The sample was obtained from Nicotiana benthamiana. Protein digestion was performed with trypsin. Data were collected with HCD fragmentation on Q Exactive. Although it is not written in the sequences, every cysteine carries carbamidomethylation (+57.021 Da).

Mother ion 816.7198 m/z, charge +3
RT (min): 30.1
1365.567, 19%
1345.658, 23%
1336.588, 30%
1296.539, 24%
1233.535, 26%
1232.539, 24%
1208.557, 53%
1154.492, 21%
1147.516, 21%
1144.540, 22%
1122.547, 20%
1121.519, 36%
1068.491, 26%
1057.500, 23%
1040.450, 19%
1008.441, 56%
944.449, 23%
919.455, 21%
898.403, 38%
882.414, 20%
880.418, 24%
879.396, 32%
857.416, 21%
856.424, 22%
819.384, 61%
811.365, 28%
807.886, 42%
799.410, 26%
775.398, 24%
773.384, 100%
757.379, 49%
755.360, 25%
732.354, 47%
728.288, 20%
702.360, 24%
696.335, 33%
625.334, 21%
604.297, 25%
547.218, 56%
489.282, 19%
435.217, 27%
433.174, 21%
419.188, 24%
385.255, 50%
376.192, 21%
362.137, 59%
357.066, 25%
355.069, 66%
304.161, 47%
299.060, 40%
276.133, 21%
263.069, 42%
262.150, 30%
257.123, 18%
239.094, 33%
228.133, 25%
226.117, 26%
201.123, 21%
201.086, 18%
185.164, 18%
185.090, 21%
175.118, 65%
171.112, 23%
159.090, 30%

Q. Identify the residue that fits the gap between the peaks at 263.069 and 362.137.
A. The residue matching the gap of 99.068 is valine (V), residue mass 99.068.

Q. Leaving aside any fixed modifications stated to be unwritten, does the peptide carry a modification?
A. Yes, list oxidation on M1 and oxidation on M15.

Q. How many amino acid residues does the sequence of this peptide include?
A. 21 amino acid residues.

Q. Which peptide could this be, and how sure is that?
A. {"M(ox)DVANPLVQQQSLEM(ox)QDLNSR": "99%"}

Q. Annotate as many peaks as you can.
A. 175.118 (y1) | 262.150 (y2) | 263.069 (b2) | 362.137 (b3) | 376.192 (y3) | 433.174 (b4) | 489.282 (y4) | 547.218 (b5) | 604.297 (y5) | 732.354 (y6) | 856.424 (b8) | 879.396 (y7) | 1008.441 (y8) | 1121.519 (y9) | 1208.557 (y10)

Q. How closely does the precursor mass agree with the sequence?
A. theoretical_mz=816.7213; error=-1.8 ppm.

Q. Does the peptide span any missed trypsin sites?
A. There are none.

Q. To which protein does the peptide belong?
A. Uncharacterized protein LOC104239698 isoform X1 (LOC104239698, A0A1U7Y0E6, Nicotiana sylvestris), residues 1120 to 1140 (other genes whose proteins hold it: 2).